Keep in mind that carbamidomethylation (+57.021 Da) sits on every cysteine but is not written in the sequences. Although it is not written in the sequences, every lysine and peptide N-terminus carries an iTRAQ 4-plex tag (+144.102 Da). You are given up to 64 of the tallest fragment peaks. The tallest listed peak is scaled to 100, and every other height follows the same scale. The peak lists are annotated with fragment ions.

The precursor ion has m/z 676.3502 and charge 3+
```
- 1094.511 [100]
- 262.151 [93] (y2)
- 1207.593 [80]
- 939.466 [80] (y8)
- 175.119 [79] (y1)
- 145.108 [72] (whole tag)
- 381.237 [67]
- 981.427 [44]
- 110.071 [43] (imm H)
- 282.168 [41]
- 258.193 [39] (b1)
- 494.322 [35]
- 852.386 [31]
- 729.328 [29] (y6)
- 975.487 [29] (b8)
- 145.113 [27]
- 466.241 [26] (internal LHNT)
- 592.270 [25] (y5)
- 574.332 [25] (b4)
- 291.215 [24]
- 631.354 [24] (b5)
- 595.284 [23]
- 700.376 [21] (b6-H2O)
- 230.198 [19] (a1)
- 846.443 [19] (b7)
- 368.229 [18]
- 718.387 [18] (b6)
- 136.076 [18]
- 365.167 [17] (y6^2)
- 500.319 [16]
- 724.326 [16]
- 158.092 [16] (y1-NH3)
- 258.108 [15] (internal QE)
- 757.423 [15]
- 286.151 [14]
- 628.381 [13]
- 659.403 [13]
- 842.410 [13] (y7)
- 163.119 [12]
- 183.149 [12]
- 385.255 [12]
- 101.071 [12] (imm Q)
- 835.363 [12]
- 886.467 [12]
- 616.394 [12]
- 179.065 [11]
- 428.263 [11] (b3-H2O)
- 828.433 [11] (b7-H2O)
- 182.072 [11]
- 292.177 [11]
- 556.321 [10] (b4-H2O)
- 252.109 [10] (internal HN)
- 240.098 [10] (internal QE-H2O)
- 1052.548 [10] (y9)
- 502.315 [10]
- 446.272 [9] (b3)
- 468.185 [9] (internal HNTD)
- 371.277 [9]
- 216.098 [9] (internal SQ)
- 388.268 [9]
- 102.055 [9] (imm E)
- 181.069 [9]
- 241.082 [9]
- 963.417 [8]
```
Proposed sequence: LSTQGSQELPLHNTDSR
Match probability: 0.99
Molecular formula: C81[13C]3H139N26[15N]O31; Monoisotopic mass: 2026.0201 Da; Precursor mass error: +4.3 ppm; Explained intensity: 52%; Cleavages seen: 13 of 16; Taxon: Mus musculus; Residues whose order the peaks leave open: S2-T3, N13-D15

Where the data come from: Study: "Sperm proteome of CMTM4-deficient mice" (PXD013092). Material from Mus musculus was analysed. Cmtm4 knockout mice made by CRISPR-Cas9 show male infertility. Sperm proteins from pooled knockout and wild-type mice were compared by iTRAQ-labelled quantitative proteomics. Sample conditions: material: sperm; itraq mix: Cmtm4 knockout and wild type. Proteolysis: trypsin. Which instrument? Q Exactive.